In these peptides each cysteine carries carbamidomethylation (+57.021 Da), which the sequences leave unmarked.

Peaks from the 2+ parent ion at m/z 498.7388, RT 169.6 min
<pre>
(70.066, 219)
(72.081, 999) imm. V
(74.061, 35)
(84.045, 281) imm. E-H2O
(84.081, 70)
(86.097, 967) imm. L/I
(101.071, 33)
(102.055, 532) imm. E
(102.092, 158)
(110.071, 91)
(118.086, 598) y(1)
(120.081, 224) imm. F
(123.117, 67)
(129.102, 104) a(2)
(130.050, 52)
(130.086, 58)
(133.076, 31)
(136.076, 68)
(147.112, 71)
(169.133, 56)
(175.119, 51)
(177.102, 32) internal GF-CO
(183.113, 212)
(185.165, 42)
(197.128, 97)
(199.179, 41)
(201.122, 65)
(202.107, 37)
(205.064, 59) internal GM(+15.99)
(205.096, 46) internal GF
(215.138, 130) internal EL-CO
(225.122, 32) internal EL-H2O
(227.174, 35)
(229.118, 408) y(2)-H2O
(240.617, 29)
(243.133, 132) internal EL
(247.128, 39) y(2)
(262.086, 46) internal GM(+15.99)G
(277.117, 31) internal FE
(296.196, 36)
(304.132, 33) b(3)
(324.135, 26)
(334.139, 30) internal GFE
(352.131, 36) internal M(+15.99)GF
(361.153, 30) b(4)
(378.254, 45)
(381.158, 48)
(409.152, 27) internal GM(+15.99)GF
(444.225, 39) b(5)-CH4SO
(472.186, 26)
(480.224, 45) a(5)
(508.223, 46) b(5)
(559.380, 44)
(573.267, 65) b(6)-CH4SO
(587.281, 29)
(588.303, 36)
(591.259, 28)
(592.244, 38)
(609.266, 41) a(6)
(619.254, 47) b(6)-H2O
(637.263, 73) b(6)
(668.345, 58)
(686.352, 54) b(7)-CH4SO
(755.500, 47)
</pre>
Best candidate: VGM(+15.99)GFELEV
Certainty: 99%
Alternatives: -
Modified residues: oxidation on M3
Elemental formula: C44H69N9O15S
Monoisotopic mass: 995.4634 Da
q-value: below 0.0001
Protein: Non-selective voltage-gated ion channel VDAC3 (vdac3, B0R197)
Location: 310-318
Taxon: Danio rerio
Neutral mass: 995.463 Da
Residues the ladder does not order: V1-M3

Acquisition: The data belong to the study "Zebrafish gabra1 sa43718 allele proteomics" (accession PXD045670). Sample source (organism): Danio rerio. Experimental condition: material: whole brain homogenate. Digestion protease: trypsin. Source instrument: Q Exactive.